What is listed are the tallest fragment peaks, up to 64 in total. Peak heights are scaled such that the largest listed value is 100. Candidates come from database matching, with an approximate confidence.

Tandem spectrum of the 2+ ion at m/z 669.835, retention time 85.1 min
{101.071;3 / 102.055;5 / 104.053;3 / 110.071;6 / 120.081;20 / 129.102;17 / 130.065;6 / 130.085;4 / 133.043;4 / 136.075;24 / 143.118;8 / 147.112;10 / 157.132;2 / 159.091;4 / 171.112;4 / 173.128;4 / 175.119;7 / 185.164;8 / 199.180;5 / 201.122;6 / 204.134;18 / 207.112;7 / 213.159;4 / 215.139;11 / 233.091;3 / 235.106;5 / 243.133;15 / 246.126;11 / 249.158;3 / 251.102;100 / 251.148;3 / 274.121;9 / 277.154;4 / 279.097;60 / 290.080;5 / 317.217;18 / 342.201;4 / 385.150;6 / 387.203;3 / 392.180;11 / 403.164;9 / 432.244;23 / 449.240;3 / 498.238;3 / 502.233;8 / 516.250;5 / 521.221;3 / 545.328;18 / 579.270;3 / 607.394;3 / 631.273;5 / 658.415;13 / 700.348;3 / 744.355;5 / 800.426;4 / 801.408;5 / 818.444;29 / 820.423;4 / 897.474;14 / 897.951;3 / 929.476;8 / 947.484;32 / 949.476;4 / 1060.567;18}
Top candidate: DYLEC(+57.02)IIDLGK, probability 0.99
Elemental formula: C59H95N13O20S
Theoretical neutral mass: 1337.6537 Da
Bond coverage: 9 of 10
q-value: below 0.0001
Precursor neutral mass: 1337.655 Da
Order taken from the database: D1-Y2
Peaks accounted for: immonium E 102.055; y1-H2O 129.102; y1-NH3 130.085; immonium C(cam) 133.043; immonium Y 136.075; internal LG-CO 143.118; y1 147.112; internal LG 171.112; y2 204.134; internal LE-CO 215.139; internal LE 243.133; internal C(+57.02)I-CO 246.126; internal YL-CO 249.158; a2 251.102; internal C(+57.02)I 274.121; internal YL 277.154; b2 279.097; internal EC(+57.02) 290.080; y3 317.217; internal IID 342.201; internal LEC(+57.02)-H2O 385.150; internal C(+57.02)II 387.203; b3 392.180; internal LEC(+57.02) 403.164; y4 432.244; internal C(+57.02)IID 502.233; internal LEC(+57.02)I 516.250; b4 521.221; y5 545.328; y6 658.415; y7-H2O 800.426; y7-NH3 801.408; y7 818.444; y8-H2O 929.476; y8 947.484; y9 1060.567

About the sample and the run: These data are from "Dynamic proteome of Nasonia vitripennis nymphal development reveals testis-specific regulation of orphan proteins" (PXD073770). The sample is from Nasonia vitripennis. enzyme=trypsin. Instrument = Q Exactive HF.